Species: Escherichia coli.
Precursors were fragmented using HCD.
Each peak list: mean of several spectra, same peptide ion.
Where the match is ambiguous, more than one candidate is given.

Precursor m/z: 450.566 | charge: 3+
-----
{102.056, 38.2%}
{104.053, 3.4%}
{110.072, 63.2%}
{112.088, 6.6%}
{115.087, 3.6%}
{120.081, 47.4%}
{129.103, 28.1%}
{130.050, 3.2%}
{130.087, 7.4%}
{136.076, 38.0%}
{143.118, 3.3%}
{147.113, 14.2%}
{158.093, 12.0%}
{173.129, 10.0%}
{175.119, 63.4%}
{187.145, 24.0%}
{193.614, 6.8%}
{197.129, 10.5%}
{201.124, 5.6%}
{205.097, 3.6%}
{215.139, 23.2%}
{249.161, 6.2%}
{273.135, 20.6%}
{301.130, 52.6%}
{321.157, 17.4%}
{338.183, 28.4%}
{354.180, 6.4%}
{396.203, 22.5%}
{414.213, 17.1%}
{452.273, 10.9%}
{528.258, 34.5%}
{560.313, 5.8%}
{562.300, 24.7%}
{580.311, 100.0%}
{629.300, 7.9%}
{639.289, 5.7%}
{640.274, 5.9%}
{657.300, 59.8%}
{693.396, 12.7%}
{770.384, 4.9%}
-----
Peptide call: HYLNELELYR
Confidence: 99%
Molecular formula: C62H92N16O18; Explained intensity: 74%; Protein match: Adenylate cyclase (cyaA, P00936); Residues: 72-81; Species: Escherichia coli; Stretches of unproven order: H1-Y2, E7-L8
Matched peaks: y4 (580.31), y1 (175.12), imm. H (110.07), b5 (657.30), b2 (301.13), imm. E (102.06), imm. Y (136.08), b4 (528.26), y2 (338.18), y4-18 (562.30), b3-18 (396.20), a2 (273.14), y2-17 (321.16), b3 (414.21), y5 (693.40), y1-17 (158.09), a5 (629.30), imm. R-17 (112.09), b5-17 (640.27), b5-18 (639.29), b6 (770.38)